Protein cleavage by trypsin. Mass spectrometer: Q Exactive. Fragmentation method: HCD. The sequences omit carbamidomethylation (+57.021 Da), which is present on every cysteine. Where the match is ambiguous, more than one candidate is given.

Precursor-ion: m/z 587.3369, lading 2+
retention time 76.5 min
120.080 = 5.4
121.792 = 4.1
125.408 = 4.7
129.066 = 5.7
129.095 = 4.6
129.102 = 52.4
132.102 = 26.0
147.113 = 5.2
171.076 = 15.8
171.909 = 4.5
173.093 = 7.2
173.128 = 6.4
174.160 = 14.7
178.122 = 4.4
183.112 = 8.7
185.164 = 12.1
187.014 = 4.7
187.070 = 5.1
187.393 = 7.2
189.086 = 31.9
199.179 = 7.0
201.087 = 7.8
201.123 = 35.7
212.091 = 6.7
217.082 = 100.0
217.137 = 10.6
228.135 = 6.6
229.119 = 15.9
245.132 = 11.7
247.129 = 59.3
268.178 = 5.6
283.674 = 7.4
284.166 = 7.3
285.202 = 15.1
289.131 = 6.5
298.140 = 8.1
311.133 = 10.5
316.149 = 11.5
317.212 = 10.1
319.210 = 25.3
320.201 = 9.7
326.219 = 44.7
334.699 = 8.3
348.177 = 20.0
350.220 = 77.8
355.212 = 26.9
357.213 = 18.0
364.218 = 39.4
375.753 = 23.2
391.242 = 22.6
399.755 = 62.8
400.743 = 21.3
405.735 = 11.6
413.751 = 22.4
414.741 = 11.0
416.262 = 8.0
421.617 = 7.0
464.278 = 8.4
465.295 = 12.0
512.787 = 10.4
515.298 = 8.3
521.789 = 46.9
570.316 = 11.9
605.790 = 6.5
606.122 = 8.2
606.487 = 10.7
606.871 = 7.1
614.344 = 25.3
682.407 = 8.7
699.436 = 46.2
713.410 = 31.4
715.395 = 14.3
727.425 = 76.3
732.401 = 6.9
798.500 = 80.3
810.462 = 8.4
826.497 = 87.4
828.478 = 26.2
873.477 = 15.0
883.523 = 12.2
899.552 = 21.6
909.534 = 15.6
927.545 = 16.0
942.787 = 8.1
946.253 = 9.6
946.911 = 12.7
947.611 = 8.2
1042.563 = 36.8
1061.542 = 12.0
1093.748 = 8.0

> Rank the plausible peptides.
RKPTMLVTDL
Assignment confidence: confident, 99%

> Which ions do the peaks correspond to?
826.497 [b7], 798.500 [a7], 727.425 [b6], 247.129 [y2], 521.789 [b9 2+], 699.436 [a6], 364.218 [b6 2+], 1042.563 [b9], 355.212 [b6-H2O 2+], 132.102 [y1], 614.344 [b5], 413.751 [b7 2+], 899.552 [a8], 348.177 [y3], 927.545 [b8], 229.119 [y2-H2O], 909.534 [b8-H2O], 285.202 [b2], 465.295 [b4-H2O], 316.149 [int(VTD)], 512.787 [b9-H2O 2+], 464.278 [b8 2+], 298.140 [int(VTD-H2O)], 268.178 [b2-NH3]